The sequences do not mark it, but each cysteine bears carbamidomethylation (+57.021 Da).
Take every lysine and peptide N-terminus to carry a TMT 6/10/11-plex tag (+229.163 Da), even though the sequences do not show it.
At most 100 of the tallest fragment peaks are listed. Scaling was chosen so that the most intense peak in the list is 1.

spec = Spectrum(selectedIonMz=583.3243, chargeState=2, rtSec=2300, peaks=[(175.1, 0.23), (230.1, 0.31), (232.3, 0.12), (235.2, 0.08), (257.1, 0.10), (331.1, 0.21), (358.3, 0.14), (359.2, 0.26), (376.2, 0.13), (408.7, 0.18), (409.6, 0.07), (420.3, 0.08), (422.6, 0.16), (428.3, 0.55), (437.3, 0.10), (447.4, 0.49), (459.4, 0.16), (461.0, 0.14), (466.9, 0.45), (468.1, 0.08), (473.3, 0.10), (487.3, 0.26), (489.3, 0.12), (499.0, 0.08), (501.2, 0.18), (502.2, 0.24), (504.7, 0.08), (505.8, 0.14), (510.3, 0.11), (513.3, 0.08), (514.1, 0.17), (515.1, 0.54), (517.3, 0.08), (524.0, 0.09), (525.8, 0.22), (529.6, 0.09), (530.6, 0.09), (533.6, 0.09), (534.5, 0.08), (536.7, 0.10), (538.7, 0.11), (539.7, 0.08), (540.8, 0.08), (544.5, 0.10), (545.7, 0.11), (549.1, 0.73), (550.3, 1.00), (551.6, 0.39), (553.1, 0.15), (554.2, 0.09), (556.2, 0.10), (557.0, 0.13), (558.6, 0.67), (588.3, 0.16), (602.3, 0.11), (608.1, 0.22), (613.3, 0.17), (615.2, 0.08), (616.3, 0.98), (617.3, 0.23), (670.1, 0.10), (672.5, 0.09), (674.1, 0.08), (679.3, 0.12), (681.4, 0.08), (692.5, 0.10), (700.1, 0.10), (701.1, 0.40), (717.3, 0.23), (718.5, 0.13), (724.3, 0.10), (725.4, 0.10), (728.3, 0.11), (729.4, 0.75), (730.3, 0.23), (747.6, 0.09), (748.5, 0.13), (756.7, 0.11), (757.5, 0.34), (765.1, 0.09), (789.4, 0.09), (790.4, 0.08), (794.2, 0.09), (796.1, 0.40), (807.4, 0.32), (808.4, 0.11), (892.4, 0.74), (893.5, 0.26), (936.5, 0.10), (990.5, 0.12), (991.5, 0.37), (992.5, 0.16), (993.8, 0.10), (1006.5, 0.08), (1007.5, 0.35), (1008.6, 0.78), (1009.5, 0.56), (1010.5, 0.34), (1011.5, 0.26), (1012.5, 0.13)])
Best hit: EQELYVR (confidence 99%)
Mods: only the fixed ones | Calculated monoisotopic mass: 1164.6342 Da | Precursor mass error: -0.1 ppm | Intensity explained: 31% | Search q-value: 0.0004 | From protein: TAF6 C-terminal HEAT repeat domain-containing protein (PECAL_1P22970, A0A8J2SGR1) | Protein positions: 164-170 | Protein's organism: Pelagomonas calceolata
Ions assigned: {"175.1": "y1", "331.1": "a1 or y5-H2O(2+)", "359.2": "b1", "437.3": "y3", "459.4": "a2", "487.3": "b2", "550.3": "y4", "588.3": "a3", "616.3": "b3", "617.3": "b3 13C", "679.3": "y5", "729.4": "b4", "730.3": "b4 13C", "789.4": "y6-H2O", "807.4": "y6", "808.4": "y6 13C", "892.4": "b5", "893.5": "b5 13C", "991.5": "b6", "992.5": "b6 13C"}

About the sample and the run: Source species: Pelagomonas calceolata. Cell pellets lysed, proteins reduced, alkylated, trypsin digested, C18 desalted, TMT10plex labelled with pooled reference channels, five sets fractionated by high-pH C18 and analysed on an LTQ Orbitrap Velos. Conditions of this sample: strain: CCMP1756; material: cells; medium: Aquil synthetic seawater; mixed conditions: iron replete, deplete and resupply at high and low light, day and night, plus pooled reference; fraction: 9. Protease used: trypsin. Acquisition details: instrument LTQ Orbitrap Velos, fragmentation CID. Low-resolution MS/MS; allow 0.5 m/z on fragment masses.